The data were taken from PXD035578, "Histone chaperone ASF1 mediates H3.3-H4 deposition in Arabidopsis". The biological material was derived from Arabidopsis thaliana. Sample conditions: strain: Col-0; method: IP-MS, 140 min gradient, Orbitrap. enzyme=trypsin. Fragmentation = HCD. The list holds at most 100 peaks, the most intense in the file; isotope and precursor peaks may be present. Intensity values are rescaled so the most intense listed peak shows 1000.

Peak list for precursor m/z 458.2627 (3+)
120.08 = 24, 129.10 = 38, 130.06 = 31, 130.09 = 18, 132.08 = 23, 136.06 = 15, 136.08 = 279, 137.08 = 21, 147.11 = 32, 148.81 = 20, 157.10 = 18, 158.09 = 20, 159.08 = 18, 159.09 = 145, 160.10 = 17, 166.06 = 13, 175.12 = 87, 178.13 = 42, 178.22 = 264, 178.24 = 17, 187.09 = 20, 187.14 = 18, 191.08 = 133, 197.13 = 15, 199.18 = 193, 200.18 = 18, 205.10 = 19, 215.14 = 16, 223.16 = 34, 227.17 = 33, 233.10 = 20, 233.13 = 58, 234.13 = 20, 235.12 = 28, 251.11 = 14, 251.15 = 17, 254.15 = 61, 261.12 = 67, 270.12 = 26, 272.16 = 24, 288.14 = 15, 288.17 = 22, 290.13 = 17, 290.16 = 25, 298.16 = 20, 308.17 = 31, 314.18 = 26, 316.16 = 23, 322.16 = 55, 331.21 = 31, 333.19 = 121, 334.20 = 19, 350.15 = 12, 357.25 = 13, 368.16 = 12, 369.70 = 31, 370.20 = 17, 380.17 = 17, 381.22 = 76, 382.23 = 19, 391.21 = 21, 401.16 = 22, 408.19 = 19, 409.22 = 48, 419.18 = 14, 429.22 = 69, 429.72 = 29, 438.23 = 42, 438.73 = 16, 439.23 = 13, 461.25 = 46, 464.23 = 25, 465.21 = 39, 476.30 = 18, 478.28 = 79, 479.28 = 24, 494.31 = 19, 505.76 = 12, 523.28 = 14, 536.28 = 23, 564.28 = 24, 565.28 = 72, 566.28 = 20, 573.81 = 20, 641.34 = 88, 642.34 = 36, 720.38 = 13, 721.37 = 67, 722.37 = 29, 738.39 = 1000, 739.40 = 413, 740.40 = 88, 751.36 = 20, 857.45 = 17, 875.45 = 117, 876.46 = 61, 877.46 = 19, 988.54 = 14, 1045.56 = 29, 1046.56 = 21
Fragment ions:
175.12 y1 +R
331.21 y3 +GV
478.28 y4 +F
641.34 y5 +Y
738.39 y6 +P
369.70 y6++
875.45 y7 +H
438.23 y7++
988.54 y8 +L
1045.56 y9 +G
523.28 y9++
573.81 y10++ +T
227.17 b2 +IL
158.09 y1-NH3
314.18 y3-NH3
461.25 y4-NH3
721.37 y6-NH3
199.18 a2
129.10 int GV-CO
157.10 int GV
159.08 int TG
187.14 int LT-CO
197.13 int LT-H2O
205.10 int FG
215.14 int LT
223.16 int LH-CO
233.13 int PY-CO
235.12 int HP
251.15 int LH
254.15 int LTG-H2O
261.12 int PY
272.16 int LTG
308.17 int GLH
408.19 int PYF
409.22 int TGLH
465.21 int PYFG
564.28 int PYFGV
120.08 imm F
136.08 imm Y
137.08 imm Y M+1
200.18 a2 M+1
370.20 y6++ M+1
438.73 y7++ M+1
439.23 y7++ M+2
479.28 y4 M+1
642.34 y5 M+1
722.37 y6-NH3 M+1
739.40 y6 M+1
740.40 y6 M+2
876.46 y7 M+1
877.46 y7 M+2
1046.56 y9 M+1
Likeliest peptide: ILTGLHPYFGVR 99%
Modifications: none | Formula: C66H101N17O15 | Calculated monoisotopic mass: 1371.7663 Da | Precursor error: -0.0 ppm | Share of listed intensity explained: 68% | Backbone bonds with an ion: 9 of 11 | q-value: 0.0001